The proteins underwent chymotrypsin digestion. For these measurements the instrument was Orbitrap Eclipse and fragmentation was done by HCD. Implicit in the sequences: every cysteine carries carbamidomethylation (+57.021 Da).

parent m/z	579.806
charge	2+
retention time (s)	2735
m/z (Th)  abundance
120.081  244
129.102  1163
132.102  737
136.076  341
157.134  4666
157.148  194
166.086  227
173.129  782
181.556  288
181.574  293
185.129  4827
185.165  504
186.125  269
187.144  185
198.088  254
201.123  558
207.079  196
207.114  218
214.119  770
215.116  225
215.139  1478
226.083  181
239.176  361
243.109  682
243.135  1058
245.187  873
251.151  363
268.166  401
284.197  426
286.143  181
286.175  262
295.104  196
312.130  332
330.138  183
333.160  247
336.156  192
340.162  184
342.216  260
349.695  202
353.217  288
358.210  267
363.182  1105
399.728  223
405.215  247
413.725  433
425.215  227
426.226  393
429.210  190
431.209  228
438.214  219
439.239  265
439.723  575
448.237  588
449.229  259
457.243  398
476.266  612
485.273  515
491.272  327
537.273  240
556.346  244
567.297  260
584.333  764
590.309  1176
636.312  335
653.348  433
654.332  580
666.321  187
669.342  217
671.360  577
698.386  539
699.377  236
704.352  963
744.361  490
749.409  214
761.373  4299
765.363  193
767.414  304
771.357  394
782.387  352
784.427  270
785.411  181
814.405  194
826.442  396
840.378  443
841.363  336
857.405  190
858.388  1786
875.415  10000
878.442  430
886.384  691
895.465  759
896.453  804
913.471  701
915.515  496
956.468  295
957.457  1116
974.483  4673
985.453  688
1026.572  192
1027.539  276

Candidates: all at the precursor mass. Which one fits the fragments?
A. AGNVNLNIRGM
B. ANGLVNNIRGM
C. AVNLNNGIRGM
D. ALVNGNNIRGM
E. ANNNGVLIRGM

Choice D (ALVNGNNIRGM). Ion types: b and y; matched: 5 for A, 6 for B, 4 for C, 11 for D and 3 for E.

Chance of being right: 0.99
What each peak is: {"207.079": "y(2)", "363.182": "y(3)", "476.266": "y(4)", "590.309": "y(5)", "704.352": "y(6)", "761.373": "y(7)", "875.415": "y(8)", "438.214": "y(8)(2+)", "974.483": "y(9)", "185.129": "b(2)", "284.197": "b(3)", "858.388": "y(8)-NH3", "957.457": "y(9)-NH3", "666.321": "b(7)-NH3", "157.134": "a(2)", "186.125": "int VN-CO", "214.119": "int VN"}